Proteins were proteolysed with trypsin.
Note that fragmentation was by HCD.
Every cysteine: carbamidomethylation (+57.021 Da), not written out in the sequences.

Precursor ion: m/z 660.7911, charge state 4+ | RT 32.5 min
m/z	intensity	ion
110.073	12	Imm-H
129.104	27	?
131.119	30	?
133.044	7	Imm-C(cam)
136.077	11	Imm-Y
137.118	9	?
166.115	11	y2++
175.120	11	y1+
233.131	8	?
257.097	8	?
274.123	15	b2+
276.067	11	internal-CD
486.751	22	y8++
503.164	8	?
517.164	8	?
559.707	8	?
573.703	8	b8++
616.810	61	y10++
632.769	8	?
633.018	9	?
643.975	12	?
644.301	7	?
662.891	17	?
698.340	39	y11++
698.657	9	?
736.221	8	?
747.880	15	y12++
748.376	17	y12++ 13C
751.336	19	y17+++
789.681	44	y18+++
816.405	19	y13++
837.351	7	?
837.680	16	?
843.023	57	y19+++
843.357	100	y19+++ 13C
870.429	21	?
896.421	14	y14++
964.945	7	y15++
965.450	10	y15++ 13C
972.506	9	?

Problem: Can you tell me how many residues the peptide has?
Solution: Residue count: 20.

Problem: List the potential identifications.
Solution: ICDCYHCHVYPYPNTAEERR
How sure: high, 99%

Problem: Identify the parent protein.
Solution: V-type proton ATPase 116 kDa subunit a 2 (ATP6V0A2, Q9Y487), residues 241 to 260.